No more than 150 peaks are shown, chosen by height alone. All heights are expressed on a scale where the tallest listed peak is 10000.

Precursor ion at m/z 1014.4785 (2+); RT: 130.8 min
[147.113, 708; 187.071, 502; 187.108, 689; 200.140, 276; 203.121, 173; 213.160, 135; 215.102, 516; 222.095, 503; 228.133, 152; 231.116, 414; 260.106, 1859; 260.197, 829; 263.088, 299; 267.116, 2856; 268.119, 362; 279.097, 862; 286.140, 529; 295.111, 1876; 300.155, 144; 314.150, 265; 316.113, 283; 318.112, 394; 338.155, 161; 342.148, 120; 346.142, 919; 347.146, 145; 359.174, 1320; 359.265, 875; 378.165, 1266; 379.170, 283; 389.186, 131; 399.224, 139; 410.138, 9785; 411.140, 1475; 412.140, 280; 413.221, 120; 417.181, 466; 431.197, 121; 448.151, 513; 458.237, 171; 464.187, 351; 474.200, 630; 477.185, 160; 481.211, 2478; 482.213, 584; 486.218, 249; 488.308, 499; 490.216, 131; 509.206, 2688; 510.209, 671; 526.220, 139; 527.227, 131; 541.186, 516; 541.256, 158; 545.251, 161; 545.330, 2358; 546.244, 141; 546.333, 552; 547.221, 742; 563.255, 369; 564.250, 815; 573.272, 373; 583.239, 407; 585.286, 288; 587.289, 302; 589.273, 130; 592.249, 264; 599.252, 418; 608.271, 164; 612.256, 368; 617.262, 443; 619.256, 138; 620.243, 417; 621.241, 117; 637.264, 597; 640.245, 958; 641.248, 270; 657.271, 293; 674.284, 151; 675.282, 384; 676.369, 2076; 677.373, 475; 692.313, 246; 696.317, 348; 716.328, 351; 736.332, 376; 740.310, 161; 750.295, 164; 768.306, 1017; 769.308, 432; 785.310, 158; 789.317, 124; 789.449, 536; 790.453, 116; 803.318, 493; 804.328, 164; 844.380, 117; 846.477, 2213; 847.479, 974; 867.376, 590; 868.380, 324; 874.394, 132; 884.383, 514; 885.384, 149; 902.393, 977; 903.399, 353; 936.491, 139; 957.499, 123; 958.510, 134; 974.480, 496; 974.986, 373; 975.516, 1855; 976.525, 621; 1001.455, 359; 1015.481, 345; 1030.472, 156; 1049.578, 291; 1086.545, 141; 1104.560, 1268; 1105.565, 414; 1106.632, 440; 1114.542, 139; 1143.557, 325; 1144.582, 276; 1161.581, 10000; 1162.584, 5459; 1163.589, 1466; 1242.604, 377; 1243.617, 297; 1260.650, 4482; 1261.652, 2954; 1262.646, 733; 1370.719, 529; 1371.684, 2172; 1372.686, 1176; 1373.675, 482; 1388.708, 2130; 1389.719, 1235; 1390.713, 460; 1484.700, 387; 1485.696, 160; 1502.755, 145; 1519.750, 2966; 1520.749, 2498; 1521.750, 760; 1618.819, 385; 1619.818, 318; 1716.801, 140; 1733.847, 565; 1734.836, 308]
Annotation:
147.113 → y1
260.197 → y2
359.265 → y3
488.308 → y4
545.330 → y5
676.369 → y6
789.449 → y7
846.477 → y8
975.516 → y9
1104.560 → y10
1161.581 → y11
1260.650 → y12
1388.708 → y13
1519.750 → y14
1618.819 → y15
1733.847 → y16
295.111 → b2
410.138 → b3
509.206 → b4
640.245 → b5
768.306 → b6
867.376 → b7
957.499 → y9-H2O
1086.545 → y10-H2O
1371.684 → y13-NH3
750.295 → b6-H2O
267.116 → a2
481.211 → a4
612.256 → a5
740.310 → a6
187.071 → int GE
187.108 → int DV-CO
200.140 → int QV-CO
203.121 → int VM-CO
213.160 → int VI
215.102 → int DV
228.133 → int QV
231.116 → int VM
260.106 → int MQ
279.097 → int YD
286.140 → int VGE
300.155 → int EGL
316.113 → int GEE
318.112 → int MGE
346.142 → int DVM
359.174 → int VMQ
378.165 → int YDV
399.224 → int GEVI
417.181 → int MGEV
431.197 → int EGLM
474.200 → int DVMQ
268.119 → a2 isotope
347.146 → int DVM isotope
379.170 → int YDV isotope
411.140 → b3 isotope
412.140 → b3 2nd isotope
482.213 → a4 isotope
510.209 → b4 isotope
546.333 → y5 isotope
641.248 → b5 isotope
677.373 → y6 isotope
769.308 → b6 isotope
790.453 → y7 isotope
847.479 → y8 isotope
868.380 → b7 isotope
958.510 → y9-H2O isotope
976.525 → y9 isotope
1105.565 → y10 isotope
1162.584 → y11 isotope
1163.589 → y11 2nd isotope
1261.652 → y12 isotope
1262.646 → y12 2nd isotope
1372.686 → y13-NH3 isotope
1389.719 → y13 isotope
1390.713 → y13 2nd isotope
1520.749 → y14 isotope
1521.750 → y14 2nd isotope
1619.818 → y15 isotope
1734.836 → y16 isotope
Match: MYDVMQVGEEGLMGEVIK, probability 0.99
Elemental formula: C87H142N20O29S3
Calculated mass: 2026.9414 Da
Explained intensity: 82%
From protein: A-type ATP synthase subunit A (atpA, R9T7U9)
Observed mass: 2026.942 Da
Order not fixed by the main ion series: M1-Y2

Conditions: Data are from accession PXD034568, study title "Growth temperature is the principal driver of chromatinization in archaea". Proteolysis: trypsin. Mass spectrometer: Q Exactive. Fragmentation method: HCD.